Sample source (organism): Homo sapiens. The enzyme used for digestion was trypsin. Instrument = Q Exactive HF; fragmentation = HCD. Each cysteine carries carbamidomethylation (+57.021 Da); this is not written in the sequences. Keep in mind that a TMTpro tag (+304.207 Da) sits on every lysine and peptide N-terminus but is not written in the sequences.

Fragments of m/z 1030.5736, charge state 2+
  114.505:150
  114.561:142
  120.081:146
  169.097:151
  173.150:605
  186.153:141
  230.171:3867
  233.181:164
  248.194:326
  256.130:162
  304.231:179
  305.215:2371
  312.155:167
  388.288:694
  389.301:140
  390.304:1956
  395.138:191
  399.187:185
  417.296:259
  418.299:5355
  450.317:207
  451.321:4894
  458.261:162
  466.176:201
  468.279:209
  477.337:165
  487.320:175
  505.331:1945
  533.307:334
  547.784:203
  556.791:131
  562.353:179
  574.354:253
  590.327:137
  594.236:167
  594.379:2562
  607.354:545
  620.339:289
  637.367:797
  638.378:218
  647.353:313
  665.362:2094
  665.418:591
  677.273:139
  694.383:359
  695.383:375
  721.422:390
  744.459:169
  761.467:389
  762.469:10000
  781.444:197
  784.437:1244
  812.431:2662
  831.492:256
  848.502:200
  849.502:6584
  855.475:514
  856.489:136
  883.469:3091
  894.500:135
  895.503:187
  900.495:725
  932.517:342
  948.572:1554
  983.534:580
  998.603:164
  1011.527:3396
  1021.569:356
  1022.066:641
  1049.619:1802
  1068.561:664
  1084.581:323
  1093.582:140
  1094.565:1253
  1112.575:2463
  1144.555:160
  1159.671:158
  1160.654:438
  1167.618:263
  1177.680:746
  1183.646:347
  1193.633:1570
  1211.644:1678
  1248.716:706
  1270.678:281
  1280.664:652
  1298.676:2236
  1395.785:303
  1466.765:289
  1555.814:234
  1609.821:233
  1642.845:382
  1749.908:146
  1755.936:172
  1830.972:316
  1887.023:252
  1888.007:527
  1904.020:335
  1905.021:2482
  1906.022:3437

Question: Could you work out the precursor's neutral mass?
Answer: That works out to 2059.133 Da: (m/z − 1.00728) × 2.

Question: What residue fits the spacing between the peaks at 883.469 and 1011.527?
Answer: gap=128.058; residue=glutamine (Q); residue mass=128.059

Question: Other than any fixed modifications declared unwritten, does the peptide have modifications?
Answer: Yes, the peptide carries methylation on E12.

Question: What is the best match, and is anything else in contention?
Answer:
- LSCFAQTVSPAE(+14.02)K - strong, 90%

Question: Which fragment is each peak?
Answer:
451.32 y1
594.38 y2
665.42 y3
762.47 y4
849.50 y5
948.57 y6
1049.62 y7
1177.68 y8
1248.72 y9
1395.79 y10
1555.81 y11
1642.85 y12
418.30 b1
505.33 b2
665.36 b3
812.43 b4
883.47 b5
1011.53 b6
1112.58 b7
1211.64 b8
1298.68 b9
1466.77 b11
1609.82 b12
744.46 y4-H2O
831.49 y5-H2O
1159.67 y8-H2O
1160.65 y8-NH3
487.32 b2-H2O
647.35 b3-H2O
1094.57 b7-H2O
1193.63 b8-H2O
1280.66 b9-H2O
390.30 a1
477.34 a2
637.37 a3
784.44 a4
855.48 a5
983.53 a6
1084.58 a7
1183.65 a8
1270.68 a9
1021.57 parent-H2O++
1022.07 parent-NH3++
169.10 int. PA
256.13 int. SPA
312.16 int. PAE(+14.02)
395.14 int. SCF
399.19 int. SPAE(+14.02)
466.18 int. SCFA
120.08 imm. F
305.22 cleaved tag

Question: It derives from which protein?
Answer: Fascin (FSCN1, Q16658), residues 119 to 131.

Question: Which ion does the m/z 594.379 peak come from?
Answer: The ion at m/z 594.379 is y2, corresponding to the last 2 residues (EK), charge 1+.